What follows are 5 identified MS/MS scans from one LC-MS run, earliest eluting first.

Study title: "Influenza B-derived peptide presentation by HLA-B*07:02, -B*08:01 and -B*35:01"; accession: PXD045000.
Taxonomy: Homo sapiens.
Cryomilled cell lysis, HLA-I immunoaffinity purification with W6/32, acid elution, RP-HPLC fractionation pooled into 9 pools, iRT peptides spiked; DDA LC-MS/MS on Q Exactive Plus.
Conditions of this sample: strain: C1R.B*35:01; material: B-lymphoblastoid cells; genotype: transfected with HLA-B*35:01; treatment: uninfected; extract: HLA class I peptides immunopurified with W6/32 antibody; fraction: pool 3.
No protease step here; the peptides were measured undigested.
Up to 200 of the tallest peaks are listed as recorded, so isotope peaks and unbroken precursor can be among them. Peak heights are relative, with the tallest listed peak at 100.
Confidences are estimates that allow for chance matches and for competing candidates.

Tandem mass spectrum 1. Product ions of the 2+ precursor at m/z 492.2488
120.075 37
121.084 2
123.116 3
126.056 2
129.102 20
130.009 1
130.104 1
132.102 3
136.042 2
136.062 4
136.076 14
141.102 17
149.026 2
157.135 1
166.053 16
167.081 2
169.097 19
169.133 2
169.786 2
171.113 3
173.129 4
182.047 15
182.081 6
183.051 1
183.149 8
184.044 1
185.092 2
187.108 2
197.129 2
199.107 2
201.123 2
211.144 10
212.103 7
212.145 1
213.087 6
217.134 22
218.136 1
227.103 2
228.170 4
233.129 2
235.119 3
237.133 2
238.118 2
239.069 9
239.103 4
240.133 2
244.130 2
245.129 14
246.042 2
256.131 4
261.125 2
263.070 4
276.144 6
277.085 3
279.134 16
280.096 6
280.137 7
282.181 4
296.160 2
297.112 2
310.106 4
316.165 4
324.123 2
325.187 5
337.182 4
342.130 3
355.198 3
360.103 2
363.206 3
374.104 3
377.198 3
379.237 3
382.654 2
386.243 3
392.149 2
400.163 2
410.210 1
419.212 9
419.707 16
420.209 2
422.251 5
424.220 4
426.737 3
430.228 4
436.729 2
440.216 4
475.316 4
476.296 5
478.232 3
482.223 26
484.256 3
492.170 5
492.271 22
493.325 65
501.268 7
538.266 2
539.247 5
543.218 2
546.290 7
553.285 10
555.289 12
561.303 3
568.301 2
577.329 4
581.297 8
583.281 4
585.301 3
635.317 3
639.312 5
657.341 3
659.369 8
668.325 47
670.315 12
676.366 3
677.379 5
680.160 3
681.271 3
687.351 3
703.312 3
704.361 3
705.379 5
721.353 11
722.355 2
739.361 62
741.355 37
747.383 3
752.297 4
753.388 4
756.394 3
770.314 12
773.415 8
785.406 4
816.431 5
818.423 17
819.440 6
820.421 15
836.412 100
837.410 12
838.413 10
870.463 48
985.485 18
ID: FPASVKDGY - 99%
Calculated monoisotopic mass: 982.4760 Da; Organism: Homo sapiens; Observed mass: 982.483 Da
Peak assignments: y1 182.081, y2 239.103, y4 482.223, y5 581.297, y6 668.325, y7 739.361, y8 836.412, b2 245.129, b3 316.165, y7-H2O 721.353, b5-H2O 484.256, a2 217.134, internal PAS-H2O 238.118, internal PAS 256.131, internal PASV 355.198, internal ASVK 386.243, internal SVKD 430.228, immonium Y 136.076, a2 M+1 218.136, y7-H2O M+1 722.355, y8 M+1 837.410, y8 M+2 838.413

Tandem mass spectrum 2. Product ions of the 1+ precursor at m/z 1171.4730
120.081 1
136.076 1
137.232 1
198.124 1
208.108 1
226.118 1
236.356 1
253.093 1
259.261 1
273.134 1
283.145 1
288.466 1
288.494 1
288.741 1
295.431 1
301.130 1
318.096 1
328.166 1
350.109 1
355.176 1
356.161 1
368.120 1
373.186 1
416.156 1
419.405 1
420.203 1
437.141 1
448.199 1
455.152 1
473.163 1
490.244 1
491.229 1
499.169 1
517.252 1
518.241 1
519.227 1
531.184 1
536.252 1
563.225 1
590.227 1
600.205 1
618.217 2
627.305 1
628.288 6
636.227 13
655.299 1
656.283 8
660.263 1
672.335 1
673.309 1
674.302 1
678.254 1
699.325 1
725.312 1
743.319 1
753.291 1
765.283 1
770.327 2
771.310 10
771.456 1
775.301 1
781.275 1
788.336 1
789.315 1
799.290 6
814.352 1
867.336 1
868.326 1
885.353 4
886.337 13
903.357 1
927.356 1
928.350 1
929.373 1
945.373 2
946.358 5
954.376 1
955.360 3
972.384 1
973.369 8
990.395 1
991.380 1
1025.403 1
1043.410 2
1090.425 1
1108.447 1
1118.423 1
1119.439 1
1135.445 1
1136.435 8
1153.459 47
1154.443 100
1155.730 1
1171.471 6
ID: QPFYHDDSY - 99%
Calculated monoisotopic mass: 1170.4618 Da; Organism: Homo sapiens; Observed mass: 1170.466 Da
Peak assignments: y4 499.169, y5 636.227, y6 799.290, y7 946.358, y8 1043.410, b2 226.118, b3 373.186, b4 536.252, b5 673.309, b6 788.336, b7 903.357, b8 990.395, y5-H2O 618.217, y6-H2O 781.275, y7-H2O 928.350, y8-H2O 1025.403, b4-H2O 518.241, b4-NH3 519.227, b5-H2O 655.299, b5-NH3 656.283, b6-H2O 770.327, b6-NH3 771.310, b7-H2O 885.353, b7-NH3 886.337, b8-H2O 972.384, b8-NH3 973.369, a2 198.124, precursor-H2O 1153.459, precursor-NH3 1154.443, precursor 1171.471, internal HD 253.093, internal YH-CO 273.134, internal YH 301.130, internal DDS 318.096, internal HDD 368.120, internal YHD 416.156, internal FYH 448.199, internal HDDS 455.152, internal YHDD 531.184, internal FYHD 563.225, internal PFYHDD 775.301, immonium F 120.081, immonium Y 136.076

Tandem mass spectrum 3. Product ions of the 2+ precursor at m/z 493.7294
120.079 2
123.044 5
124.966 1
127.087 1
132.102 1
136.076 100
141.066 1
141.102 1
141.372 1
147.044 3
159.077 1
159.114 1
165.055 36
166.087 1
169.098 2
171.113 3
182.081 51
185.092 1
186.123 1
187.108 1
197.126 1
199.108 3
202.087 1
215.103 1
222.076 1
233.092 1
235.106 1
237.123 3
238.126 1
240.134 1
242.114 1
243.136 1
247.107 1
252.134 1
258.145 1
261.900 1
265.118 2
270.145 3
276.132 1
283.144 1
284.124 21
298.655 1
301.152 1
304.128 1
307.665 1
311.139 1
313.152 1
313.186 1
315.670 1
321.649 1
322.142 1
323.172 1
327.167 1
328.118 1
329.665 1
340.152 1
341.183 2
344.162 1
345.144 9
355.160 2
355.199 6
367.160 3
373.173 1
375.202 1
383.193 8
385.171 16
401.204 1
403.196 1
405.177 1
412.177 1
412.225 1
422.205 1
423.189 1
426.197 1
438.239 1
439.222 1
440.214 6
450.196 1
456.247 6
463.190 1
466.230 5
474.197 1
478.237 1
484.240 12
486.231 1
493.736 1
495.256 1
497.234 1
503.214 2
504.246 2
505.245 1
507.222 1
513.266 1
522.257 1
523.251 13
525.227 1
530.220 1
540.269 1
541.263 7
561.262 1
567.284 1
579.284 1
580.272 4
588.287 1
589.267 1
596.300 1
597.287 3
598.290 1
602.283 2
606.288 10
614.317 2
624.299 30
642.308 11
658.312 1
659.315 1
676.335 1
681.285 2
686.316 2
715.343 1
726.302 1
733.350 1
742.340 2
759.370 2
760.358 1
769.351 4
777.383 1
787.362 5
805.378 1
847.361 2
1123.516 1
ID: TPADVGTYY - 99%
Calculated monoisotopic mass: 985.4393 Da; Organism: Homo sapiens; Observed mass: 985.444 Da
Peak assignments: y1 182.081, y2 345.144, y4 503.214, y5 602.283, b2 199.108, b3 270.145, b4 385.171, b5 484.240, b6 541.263, b7 642.308, b8 805.378, b3-H2O 252.134, b4-H2O 367.160, b5-H2O 466.230, b6-H2O 523.251, b7-H2O 624.299, b8-H2O 787.362, a2 171.113, a5 456.247, a6 513.266, a7 614.317, a8 777.383, internal GT-H2O 141.066, internal PA-CO 141.102, internal GT 159.077, internal PA 169.098, internal DV-CO 187.108, internal DV 215.103, internal TY-CO 237.123, internal VGT-H2O 240.134, internal TY-H2O 247.107, internal VGT 258.145, internal TY 265.118, internal PAD 284.124, internal GTY-H2O 304.128, internal GTY 322.142, internal DVGT 373.173, internal PADV 383.193, internal PADVG 440.214, immonium Y 136.076, internal TY-CO M+1 238.126

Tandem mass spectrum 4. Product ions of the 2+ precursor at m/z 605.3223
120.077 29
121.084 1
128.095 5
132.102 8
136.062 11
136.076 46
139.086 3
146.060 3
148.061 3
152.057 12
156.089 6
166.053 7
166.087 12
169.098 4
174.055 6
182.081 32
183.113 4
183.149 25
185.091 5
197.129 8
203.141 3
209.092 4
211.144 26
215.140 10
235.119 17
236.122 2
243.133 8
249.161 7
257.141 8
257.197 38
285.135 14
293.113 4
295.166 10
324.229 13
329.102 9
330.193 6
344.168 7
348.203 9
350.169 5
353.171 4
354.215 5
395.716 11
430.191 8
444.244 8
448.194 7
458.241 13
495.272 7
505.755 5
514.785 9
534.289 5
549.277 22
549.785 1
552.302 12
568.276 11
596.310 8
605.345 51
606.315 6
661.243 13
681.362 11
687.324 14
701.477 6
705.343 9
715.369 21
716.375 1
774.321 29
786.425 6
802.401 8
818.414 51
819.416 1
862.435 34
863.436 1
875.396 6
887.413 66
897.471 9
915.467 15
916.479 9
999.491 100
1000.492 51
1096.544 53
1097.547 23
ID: LPHFYKELY - 99%
Calculated monoisotopic mass: 1208.6230 Da; Organism: Homo sapiens; Observed mass: 1208.630 Da
Peak assignments: y1 182.081, y2 295.166, y4 552.302, y5 715.369, y6 862.435, y7 999.491, y8 1096.544, b2 211.144, b3 348.203, b4 495.272, b6 786.425, b7 915.467, b7^2 458.241, b8^2 514.785, y4-H2O 534.289, b3-H2O 330.193, b7-H2O 897.471, a2 183.149, precursor-H2O^2 596.310, internal EL-CO 215.140, internal PH 235.119, internal EL 243.133, internal HF-CO 257.141, internal HF 285.135, internal FYKE 568.276, immonium Y 136.076, internal PH M+1 236.122, y5 M+1 716.375, y6 M+1 863.436, y7 M+1 1000.492, y8 M+1 1097.547

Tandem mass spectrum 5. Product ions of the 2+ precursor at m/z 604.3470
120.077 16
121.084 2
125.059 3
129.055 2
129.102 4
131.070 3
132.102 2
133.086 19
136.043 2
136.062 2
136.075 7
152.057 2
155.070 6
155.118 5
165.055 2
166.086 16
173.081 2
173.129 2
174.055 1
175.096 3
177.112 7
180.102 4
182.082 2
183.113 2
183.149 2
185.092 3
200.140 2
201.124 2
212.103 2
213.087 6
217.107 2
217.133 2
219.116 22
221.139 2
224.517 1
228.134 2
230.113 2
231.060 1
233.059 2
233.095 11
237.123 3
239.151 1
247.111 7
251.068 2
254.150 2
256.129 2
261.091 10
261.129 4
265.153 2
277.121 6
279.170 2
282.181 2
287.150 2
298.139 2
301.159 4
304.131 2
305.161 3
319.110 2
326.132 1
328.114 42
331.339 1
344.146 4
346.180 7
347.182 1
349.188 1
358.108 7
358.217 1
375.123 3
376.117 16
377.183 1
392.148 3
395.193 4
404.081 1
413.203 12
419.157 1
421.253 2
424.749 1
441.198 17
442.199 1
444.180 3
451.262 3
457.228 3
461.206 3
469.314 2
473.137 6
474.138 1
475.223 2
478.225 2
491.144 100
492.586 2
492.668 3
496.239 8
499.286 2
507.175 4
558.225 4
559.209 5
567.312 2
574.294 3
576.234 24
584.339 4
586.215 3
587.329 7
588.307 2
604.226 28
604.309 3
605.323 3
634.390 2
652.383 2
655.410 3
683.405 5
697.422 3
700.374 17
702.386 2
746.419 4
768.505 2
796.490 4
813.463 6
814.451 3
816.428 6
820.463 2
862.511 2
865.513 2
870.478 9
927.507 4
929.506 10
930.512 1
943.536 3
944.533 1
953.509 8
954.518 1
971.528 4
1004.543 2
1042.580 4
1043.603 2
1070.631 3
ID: M[+15.9949]VVDLKNLLF - 90%
Calculated monoisotopic mass: 1206.6682 Da; Organism: Homo sapiens; Observed mass: 1206.679 Da
Peak assignments: y1 166.086, y2 279.170, y5 634.390, y7 862.511, b2 247.111, b3 346.180, b4 461.206, b5 574.294, b6 702.386, b7 816.428, b8 929.506, y9-NH3 1043.603, b2-CH4SO 183.113, b3-CH4SO 282.181, b8-CH4SO 865.513, a2 219.116, b3 M+1 347.182, b8 M+1 930.512